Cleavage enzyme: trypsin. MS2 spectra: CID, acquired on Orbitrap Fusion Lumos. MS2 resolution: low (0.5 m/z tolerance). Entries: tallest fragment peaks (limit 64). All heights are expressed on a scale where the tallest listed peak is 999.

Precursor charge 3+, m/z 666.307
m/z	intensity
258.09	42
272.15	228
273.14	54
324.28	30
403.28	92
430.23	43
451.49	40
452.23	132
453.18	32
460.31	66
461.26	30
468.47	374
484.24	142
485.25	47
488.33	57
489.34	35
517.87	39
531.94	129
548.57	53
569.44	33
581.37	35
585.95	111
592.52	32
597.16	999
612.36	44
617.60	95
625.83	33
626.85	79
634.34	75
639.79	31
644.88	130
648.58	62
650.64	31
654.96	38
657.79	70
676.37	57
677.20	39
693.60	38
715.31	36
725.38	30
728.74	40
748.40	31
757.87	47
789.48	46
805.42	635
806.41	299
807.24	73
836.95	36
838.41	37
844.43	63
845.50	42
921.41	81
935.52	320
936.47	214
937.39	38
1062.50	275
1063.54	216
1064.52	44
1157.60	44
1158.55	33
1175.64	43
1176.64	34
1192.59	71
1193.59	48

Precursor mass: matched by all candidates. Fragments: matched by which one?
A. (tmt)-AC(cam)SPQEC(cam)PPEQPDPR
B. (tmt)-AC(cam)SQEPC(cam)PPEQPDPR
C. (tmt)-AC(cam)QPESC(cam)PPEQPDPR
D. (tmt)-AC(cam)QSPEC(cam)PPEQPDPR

The answer is B. Matched b and y ion counts: 12 for A, 14 for B, 9 for C and 10 for D.

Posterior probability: 0.99
Matched peaks:
272.15 y2
403.28 b5^2
468.47 y8^2
484.24 y4
485.25 y4 iso1
531.94 b7^2
597.16 y10^2
612.36 y5
676.37 b4
725.38 y12^2
805.42 b5
806.41 b5 iso1
838.41 y7
935.52 y8
936.47 y8 iso1
1062.50 b7
1063.54 b7 iso1
1192.59 y10
1193.59 y10 iso1